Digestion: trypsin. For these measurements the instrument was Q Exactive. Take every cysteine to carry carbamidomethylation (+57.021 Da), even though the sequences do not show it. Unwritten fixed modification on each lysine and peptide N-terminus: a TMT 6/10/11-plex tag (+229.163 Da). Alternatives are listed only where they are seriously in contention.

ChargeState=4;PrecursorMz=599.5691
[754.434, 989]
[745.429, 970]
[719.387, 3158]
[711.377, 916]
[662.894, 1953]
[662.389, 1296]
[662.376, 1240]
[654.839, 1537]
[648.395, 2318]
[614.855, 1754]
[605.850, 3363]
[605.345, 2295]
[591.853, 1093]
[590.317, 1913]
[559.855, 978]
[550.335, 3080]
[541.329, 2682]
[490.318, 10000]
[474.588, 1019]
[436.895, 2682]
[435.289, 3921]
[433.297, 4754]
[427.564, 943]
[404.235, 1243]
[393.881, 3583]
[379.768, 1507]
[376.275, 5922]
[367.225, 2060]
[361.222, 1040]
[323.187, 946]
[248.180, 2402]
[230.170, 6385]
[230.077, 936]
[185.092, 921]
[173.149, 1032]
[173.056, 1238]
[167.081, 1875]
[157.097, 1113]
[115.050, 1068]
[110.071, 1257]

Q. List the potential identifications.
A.
1. KGRS[+79.9663]PDELPSAGGDGGK (prob. 99%)

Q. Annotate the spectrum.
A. int GG = 115.050 | int PS-28 = 157.097 | int PS-18 = 167.081 | int GD = 173.056 | int PS = 185.092 | int GGD = 230.077 | whole tag = 230.170 | b4(3+) = 323.187 | y1 = 376.275 | b6(3+) = 393.881 | y2 = 433.297 | b4-98(2+) = 435.289 | b7(3+) = 436.895 | b8(3+) = 474.588 | y3 = 490.318 | b6-98(2+) = 541.329 | b6(2+) = 590.317 | y4 = 605.345 | b7-98(2+) = 605.850 | b7(2+) = 654.839 | b8-98(2+) = 662.389 | b8-98(2+) iso1 = 662.894 | b8(2+) = 711.377 | y6 = 719.387 | b10-98(2+) = 754.434

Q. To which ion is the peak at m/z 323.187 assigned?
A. The ion at m/z 323.187 is b4(3+), corresponding to the first 4 residues (KGRS), charge 3+.